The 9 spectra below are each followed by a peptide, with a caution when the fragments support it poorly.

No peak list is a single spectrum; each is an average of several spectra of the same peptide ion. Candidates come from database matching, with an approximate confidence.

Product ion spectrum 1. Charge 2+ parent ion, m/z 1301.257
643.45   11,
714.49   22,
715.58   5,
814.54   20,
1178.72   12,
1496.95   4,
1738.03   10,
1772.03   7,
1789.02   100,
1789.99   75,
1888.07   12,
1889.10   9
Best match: (itraq8)-QPIAVPSNVTIALEGQDLK(itraq8) 0.60
Explained peaks: y14+ = 1789.02, y15+ = 1888.07, b3+ = 643.45, b4+ = 714.49, b14+ = 1738.03, y14-NH3+ = 1772.03, b4+ M+1 = 715.58, y14+ M+1 = 1789.99, y15+ M+1 = 1889.10

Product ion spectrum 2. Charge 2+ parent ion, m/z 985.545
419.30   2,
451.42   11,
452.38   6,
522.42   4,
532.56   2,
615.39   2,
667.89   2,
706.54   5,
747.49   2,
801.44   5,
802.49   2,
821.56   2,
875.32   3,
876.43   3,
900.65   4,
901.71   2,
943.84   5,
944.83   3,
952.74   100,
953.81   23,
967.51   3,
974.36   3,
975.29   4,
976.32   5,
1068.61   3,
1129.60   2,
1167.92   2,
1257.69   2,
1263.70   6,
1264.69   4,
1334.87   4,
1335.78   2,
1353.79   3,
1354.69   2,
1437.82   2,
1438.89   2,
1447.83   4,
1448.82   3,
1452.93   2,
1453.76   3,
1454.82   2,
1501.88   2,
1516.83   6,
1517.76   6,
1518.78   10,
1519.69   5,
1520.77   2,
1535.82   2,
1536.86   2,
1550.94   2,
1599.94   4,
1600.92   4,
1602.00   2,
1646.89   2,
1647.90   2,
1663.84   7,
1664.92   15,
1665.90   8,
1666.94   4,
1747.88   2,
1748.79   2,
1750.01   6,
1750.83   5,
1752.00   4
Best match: (itraq8)-NLSQQ(deam)C(cam)LN(deam)ALAK(itraq8) 0.80; alternatively (itraq8)-NLSQ(deam)QC(cam)LN(deam)ALAK(itraq8) 0.10
Explained peaks under the best match: y1+ = 451.42, y2+ = 522.42, y4+ = 706.54, y5+ = 821.56, b1+ = 419.30, b4+ = 747.49, b5+ = 876.43, y9-NH3+ = 1334.87, b11-H2O+ = 1501.88

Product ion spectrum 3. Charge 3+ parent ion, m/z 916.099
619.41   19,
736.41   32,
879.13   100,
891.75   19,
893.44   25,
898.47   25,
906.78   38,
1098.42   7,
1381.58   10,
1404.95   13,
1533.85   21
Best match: (itraq8)-VTNPGPNGEEYAWYQC(cam)TVSGGR 0.60
Explained peaks: y7+ = 736.41, b3+ = 619.41, b12+ = 1533.85

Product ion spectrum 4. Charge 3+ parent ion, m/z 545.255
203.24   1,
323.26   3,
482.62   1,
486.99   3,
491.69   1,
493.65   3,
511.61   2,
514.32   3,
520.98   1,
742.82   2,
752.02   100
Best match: (itraq8)-EAEETDAAHDEL 0.60
Explained peaks: b11++ = 752.02, b11-H2O++ = 742.82

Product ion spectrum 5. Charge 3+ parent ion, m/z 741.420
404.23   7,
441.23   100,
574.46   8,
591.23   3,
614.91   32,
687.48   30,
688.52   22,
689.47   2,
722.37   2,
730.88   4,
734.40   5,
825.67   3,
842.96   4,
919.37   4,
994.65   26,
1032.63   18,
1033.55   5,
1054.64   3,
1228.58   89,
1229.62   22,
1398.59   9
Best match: (itraq8)-VVALHGIPVNAITDDIDR 0.99
Explained peaks: y6+ = 734.40, y9+ = 1032.63, y11+ = 1228.58, y11++ = 614.91, y13+ = 1398.59, b1+ = 404.23, b3+ = 574.46, b4+ = 687.48, b6++ = 441.23, b7+ = 994.65, y9+ M+1 = 1033.55, y11+ M+1 = 1229.62

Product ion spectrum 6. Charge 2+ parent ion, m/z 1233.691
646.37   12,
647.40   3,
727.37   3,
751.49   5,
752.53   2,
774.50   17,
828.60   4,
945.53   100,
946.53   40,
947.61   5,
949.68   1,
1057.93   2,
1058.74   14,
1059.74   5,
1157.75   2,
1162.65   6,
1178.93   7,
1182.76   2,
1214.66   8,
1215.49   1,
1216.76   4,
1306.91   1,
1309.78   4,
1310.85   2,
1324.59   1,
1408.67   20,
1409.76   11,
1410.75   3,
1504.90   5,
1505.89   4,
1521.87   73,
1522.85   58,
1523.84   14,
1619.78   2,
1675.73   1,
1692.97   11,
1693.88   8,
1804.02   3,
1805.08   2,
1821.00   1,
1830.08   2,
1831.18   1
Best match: (itraq8)-AGNVQPYQFVLPPNWK(itraq8) 0.99
Explained peaks: y3+ = 751.49, y5+ = 945.53, y6+ = 1058.74, y7+ = 1157.75, y11+ = 1692.97, y12+ = 1821.00, b4+ = 646.37, b5+ = 774.50, b8+ = 1162.65, b9+ = 1309.78, b10+ = 1408.67, b11+ = 1521.87, b14+ = 1830.08, y12-NH3+ = 1804.02, b11-NH3+ = 1504.90, b4+ M+1 = 647.40, y3+ M+1 = 752.53, y5+ M+1 = 946.53, y6+ M+1 = 1059.74, b9+ M+1 = 1310.85, b10+ M+1 = 1409.76, b11-NH3+ M+1 = 1505.89, b11+ M+1 = 1522.85, y11+ M+1 = 1693.88, y12-NH3+ M+1 = 1805.08, b14+ M+1 = 1831.18

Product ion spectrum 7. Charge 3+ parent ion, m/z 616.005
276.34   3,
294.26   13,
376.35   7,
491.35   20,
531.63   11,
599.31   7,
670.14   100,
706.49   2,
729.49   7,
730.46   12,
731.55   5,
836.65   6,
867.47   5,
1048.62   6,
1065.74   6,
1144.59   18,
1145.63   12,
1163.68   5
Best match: (itraq8)-ANPPPPTTVDYITR 0.90
Explained peaks: y2+ = 276.34, y7+ = 867.47, y9+ = 1065.74, b1+ = 376.35, b3++ = 294.26, b11++ = 729.49, b13++ = 836.65, y9-NH3+ = 1048.62, y10-H2O+ = 1144.59, y12-H2O++ = 670.14, y10-H2O+ M+1 = 1145.63

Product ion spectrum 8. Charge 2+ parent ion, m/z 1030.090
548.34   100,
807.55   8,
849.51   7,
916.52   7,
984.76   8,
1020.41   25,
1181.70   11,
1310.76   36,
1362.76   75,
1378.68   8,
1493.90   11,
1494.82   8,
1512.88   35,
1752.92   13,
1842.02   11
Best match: (itraq8)-LNESTFIASLMPK(itraq8) 0.60
Explained peaks: y2+ = 548.34, b5+ = 849.51, b10-H2O+ = 1362.76, b11-H2O+ = 1493.90

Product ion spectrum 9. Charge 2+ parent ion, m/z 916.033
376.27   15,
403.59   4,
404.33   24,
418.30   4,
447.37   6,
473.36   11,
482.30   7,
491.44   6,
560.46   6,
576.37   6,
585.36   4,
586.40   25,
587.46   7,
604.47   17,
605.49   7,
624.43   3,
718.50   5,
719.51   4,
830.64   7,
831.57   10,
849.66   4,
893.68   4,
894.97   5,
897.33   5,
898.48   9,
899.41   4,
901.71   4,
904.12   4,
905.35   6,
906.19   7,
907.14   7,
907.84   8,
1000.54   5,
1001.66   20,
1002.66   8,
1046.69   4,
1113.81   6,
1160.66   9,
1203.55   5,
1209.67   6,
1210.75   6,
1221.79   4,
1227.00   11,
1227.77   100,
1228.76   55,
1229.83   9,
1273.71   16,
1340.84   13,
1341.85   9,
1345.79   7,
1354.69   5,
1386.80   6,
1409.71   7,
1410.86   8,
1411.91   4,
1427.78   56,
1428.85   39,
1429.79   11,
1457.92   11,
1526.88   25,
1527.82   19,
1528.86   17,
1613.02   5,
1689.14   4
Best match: (itraq8)-VSLPEGLLLQSQSR 0.99
Explained peaks: y6+ = 718.50, y7+ = 831.57, y9+ = 1001.66, y11+ = 1227.77, y12+ = 1340.84, y13+ = 1427.78, b1+ = 404.33, b2+ = 491.44, b3+ = 604.47, b5+ = 830.64, b7+ = 1000.54, b8+ = 1113.81, b9+ = 1227.00, y11-H2O+ = 1209.67, y11-NH3+ = 1210.75, y13-NH3+ = 1410.86, b2-H2O+ = 473.36, b3-H2O+ = 586.40, a1+ = 376.27, y9+ M+1 = 1002.66, y11+ M+1 = 1228.76, y12+ M+1 = 1341.85, y13-NH3+ M+1 = 1411.91, y13+ M+1 = 1428.85

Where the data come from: Sample: Arabidopsis thaliana. Fragmentation used: CID. Fragment masses are of low resolution, good to about 0.5 m/z.